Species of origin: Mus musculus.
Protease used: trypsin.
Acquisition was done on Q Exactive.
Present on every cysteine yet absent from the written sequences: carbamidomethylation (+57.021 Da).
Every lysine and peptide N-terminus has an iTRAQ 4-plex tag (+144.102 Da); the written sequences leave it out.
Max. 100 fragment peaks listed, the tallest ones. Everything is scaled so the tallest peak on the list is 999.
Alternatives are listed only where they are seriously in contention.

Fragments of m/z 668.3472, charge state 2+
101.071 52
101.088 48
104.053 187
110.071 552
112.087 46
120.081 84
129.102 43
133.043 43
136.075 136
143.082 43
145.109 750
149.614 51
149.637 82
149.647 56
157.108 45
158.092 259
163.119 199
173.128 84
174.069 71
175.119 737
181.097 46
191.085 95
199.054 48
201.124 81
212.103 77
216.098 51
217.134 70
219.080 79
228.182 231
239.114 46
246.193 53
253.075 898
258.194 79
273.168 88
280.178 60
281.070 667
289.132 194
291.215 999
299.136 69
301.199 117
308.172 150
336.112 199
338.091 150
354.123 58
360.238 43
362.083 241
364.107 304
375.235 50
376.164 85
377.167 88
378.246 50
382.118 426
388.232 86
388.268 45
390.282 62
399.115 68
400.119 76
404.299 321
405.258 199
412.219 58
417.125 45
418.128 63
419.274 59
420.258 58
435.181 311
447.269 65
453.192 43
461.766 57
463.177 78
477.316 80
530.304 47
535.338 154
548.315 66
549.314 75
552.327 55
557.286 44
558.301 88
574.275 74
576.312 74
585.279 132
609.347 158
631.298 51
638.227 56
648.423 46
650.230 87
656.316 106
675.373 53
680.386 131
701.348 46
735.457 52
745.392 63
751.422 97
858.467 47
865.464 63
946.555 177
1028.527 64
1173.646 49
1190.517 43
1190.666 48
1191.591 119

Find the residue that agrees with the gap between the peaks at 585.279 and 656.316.
The residue mass of alanine (A) is 71.037, which matches the gap of 71.037.

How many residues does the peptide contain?
The peptide has 9 residues.

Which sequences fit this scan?
1) YYNAAGFNK (secure)

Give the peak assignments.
{"291.215": "y(1)", "145.109": "cleaved tag", "405.258": "y(2)", "609.347": "y(4)", "308.172": "b(1)", "136.075": "Imm-Y", "585.279": "b(3)", "680.386": "y(5)", "656.316": "b(4)", "751.422": "y(6)", "388.232": "y(2)-17", "120.081": "Imm-F", "1028.527": "y(8)", "865.464": "y(7)", "280.178": "a(1)", "552.327": "y(3)", "557.286": "a(3)"}

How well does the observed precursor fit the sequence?
Computed m/z 668.3504, giving -4.8 ppm error.